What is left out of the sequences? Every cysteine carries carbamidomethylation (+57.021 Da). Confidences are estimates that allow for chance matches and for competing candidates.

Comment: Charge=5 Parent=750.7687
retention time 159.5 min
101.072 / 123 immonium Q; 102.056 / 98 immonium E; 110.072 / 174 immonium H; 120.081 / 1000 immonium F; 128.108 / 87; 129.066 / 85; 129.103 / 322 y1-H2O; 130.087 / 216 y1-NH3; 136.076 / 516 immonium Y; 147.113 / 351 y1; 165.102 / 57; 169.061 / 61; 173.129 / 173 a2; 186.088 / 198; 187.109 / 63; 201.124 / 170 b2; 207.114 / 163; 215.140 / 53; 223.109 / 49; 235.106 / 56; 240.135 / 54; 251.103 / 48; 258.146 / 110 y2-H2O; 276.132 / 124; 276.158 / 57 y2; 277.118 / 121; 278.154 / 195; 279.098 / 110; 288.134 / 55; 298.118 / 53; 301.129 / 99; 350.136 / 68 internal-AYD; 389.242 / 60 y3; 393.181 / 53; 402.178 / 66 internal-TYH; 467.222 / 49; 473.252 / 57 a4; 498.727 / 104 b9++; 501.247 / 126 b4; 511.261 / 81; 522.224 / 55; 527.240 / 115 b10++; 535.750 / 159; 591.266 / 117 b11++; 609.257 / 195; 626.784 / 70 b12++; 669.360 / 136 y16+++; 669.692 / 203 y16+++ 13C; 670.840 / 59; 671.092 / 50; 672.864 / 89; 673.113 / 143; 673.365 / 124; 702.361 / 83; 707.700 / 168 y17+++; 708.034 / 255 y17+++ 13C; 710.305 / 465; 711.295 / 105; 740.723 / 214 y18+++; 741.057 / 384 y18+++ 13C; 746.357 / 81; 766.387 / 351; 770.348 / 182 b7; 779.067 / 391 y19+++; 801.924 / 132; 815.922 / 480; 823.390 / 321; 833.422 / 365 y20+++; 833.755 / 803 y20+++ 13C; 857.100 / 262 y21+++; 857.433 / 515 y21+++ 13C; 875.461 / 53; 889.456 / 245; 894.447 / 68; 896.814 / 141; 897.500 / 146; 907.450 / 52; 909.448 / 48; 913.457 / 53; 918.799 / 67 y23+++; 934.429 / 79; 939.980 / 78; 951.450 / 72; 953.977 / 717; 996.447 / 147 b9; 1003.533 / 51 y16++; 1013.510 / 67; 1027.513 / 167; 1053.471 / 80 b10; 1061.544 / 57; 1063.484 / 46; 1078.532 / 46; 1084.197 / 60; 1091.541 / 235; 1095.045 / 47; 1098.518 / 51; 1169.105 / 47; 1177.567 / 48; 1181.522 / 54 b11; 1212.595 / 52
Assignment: VTYHPDGPEGQAYDVDFTPPFRRINMVEELEK [fairly confident, 90%]
Molecular formula: C168H249N43O53S
Calculated monoisotopic mass: 3748.7832 Da
Share of listed intensity explained: 53%
Bonds covered: 14 of 31
Observed mass: 3748.807 Da
Residues whose order the peaks leave open: V1-T2, Y3-H4, P5-G7, P8-E9, F17-E29

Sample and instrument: This one is from Homo sapiens. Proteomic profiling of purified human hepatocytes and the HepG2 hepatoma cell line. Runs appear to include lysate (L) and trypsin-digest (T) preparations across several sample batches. Experimental condition: method: Q Exactive, LC-MS/MS. Enzyme used for proteolysis: trypsin. The experiment used HCD for fragmentation.